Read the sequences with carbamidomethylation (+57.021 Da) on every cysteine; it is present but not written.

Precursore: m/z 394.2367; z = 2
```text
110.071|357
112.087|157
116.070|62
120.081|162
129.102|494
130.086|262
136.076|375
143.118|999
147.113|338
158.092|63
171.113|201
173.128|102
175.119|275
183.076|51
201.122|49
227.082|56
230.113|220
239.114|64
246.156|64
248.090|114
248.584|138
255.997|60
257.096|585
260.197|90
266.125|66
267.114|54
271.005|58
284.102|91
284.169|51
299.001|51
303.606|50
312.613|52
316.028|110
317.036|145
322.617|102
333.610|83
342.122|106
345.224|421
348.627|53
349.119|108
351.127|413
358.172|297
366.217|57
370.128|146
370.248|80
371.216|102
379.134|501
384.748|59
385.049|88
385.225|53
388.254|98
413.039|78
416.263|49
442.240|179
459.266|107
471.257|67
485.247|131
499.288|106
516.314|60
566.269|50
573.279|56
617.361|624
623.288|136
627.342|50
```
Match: AVTQQIK
How sure: high, 99%
Mods: none
Calculated mass: 786.4600 Da
Explained intensity: 35%
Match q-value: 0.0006
Measured neutral mass: 786.459 Da
Ion assignments:
129.10,y1-H2O
130.09,y1-NH3
143.12,a2
147.11,y1
171.11,b2
260.20,y2
358.17,internal-TQQ
370.25,y3-H2O
388.25,y3
471.26,internal-TQQI
499.29,y4-NH3
516.31,y4
617.36,y5

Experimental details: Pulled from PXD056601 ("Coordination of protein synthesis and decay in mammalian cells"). Species: Mus musculus. Proteins were digested with trypsin. For these measurements the instrument was Orbitrap Exploris 480 and fragmentation was done by HCD.